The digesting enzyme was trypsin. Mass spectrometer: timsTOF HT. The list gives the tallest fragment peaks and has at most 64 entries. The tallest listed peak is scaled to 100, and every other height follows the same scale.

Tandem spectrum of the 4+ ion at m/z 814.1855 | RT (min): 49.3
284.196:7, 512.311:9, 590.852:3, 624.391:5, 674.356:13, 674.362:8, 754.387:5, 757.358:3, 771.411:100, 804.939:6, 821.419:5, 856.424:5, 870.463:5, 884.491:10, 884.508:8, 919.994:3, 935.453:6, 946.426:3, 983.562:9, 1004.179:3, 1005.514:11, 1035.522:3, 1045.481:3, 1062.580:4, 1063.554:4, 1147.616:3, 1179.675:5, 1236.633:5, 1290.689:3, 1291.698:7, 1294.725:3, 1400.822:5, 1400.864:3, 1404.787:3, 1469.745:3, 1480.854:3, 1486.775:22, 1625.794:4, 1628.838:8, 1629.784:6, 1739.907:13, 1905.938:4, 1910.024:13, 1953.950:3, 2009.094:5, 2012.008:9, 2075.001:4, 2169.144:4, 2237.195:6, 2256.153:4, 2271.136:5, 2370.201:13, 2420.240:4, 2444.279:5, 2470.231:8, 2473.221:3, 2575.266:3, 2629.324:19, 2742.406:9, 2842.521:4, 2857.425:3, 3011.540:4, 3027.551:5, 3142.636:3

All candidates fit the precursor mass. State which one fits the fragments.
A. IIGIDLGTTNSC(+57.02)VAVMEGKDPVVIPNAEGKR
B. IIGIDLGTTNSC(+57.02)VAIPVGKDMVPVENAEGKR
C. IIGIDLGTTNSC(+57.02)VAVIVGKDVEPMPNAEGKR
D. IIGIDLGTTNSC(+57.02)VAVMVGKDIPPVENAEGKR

(A)

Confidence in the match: secure
Ion assignments:
284.196,b3
512.311,b5
674.356,y6
754.387,y7-NH3
771.411,y7
804.939,y15++
870.463,y16++
884.491,y8
884.508,b9
919.994,y17++
983.562,y9
1179.675,y11
1290.689,b25++
1294.725,y12
1404.787,y13-H2O
1739.907,y16
1910.024,y18
2009.094,y19
2075.001,b20
2169.144,y20
2256.153,y21
2271.136,b22
2370.201,b23
2629.324,y25
2742.406,y26
2857.425,y27
3027.551,y29
Probably co-isolated: VTLIGYTGKEVEIVNFENGNIK, 3+, precursor 813.11. Ions: y7 821.419, y8 935.453, b10 1062.580, y10 1147.616, y20 2237.195